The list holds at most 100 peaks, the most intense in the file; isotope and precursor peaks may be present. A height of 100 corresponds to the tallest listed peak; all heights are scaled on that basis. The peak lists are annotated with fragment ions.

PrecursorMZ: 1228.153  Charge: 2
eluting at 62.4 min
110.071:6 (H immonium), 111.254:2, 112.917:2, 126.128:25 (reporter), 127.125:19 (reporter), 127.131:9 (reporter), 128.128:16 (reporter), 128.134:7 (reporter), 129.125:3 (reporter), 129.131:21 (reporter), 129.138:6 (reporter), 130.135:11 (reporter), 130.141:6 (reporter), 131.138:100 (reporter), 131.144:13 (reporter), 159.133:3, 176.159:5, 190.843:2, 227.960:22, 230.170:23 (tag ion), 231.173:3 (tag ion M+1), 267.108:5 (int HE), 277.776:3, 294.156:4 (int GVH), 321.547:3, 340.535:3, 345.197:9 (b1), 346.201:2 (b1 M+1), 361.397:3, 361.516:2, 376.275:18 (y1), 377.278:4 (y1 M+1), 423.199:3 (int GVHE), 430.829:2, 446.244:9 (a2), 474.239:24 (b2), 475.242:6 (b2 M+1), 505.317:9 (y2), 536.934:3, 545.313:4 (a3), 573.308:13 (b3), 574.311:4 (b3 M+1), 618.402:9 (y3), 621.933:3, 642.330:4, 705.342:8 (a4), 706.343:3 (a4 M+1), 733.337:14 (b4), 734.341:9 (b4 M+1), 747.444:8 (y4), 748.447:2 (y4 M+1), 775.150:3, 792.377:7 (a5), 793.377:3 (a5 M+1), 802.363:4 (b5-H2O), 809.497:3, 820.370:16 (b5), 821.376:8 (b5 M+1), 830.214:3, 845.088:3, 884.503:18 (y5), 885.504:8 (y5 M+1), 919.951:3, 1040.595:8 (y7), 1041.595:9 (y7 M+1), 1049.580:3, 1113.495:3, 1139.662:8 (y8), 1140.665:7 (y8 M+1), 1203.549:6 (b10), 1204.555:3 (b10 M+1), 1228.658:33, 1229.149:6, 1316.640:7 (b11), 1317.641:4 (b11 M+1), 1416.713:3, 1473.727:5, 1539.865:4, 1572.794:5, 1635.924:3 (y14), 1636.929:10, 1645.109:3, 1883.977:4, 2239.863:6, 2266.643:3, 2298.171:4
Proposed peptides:
1) [TMT6plex]-DEVC[Carbamidomethyl]SPGGATIVGVHELEK[TMT6plex], probability 99%
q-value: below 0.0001; From protein: Pyrroline-5-carboxylate reductase (P5cr, Q6NP47); Position in protein: 299-317; Species: Drosophila melanogaster; Observed mass: 2454.291 Da; Order not shown by the fragments: P6-T10, G13-V14

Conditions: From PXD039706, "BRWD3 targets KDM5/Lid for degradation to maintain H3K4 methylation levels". The origin of the sample is Drosophila melanogaster. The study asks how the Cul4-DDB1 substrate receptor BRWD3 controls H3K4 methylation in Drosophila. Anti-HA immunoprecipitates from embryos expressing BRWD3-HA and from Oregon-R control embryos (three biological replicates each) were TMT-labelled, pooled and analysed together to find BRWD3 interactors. Sample conditions: material: embryos; time: 18-24 h after egg laying; extract: anti-HA immunoprecipitation; mixed conditions: BRWD3-HA IP and Oregon-R control IP, 3 replicates each. The proteins were cleaved with trypsin. Instrument: Orbitrap Fusion, HCD.